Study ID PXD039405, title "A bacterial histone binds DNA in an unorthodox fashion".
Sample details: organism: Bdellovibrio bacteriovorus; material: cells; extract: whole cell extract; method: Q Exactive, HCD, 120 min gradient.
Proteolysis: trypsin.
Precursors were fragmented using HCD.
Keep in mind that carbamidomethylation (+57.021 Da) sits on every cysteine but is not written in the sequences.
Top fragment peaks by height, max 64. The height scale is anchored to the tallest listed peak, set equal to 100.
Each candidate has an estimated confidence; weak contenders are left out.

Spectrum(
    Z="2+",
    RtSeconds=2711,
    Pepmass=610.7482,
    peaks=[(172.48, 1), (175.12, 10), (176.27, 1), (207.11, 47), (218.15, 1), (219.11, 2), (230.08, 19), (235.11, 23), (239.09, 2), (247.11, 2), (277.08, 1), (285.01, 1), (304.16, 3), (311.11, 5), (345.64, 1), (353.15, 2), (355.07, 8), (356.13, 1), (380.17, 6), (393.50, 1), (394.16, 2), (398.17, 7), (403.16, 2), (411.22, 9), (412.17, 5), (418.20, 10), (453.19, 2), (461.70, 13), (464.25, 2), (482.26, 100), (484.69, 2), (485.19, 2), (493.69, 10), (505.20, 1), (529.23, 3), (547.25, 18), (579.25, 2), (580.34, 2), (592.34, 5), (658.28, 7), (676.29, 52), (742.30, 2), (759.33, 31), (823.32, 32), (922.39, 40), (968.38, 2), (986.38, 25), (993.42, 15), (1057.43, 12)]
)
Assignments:
175.12: y1 +R
304.16: y2 +E
418.20: y3 +N
547.25: y4 +E
676.29: y5 +E
823.32: y6 +M(ox)
412.17: y6^2
986.38: y7 +Y
493.69: y7^2
1057.43: y8 +A
235.11: b2 +YA
398.17: b3 +Y
529.23: y4-H2O
658.28: y5-H2O
759.33: y6-CH4SO
380.17: y6-CH4SO^2
403.16: y6-H2O^2
922.39: y7-CH4SO
968.38: y7-H2O
461.70: y7-CH4SO^2
484.69: y7-H2O^2
485.19: y7-NH3^2
207.11: a2
277.08: int M(ox)E
311.11: int YM(ox)
Best hit: YAYM(ox)EENER, firm, 99%
Modified residues: oxidation on M4; Chemical formula: C51H73N13O20S; Calculated monoisotopic mass: 1219.4816 Da; Matched intensity: 67%; Bond coverage: 8 of 8; From protein: DNA-directed RNA polymerase subunit beta' (rpoC, Q6MJ10); Position in protein: 1263-1271; Species: Bdellovibrio bacteriovorus; Neutral mass: 1219.482 Da; Stretches of unproven order: none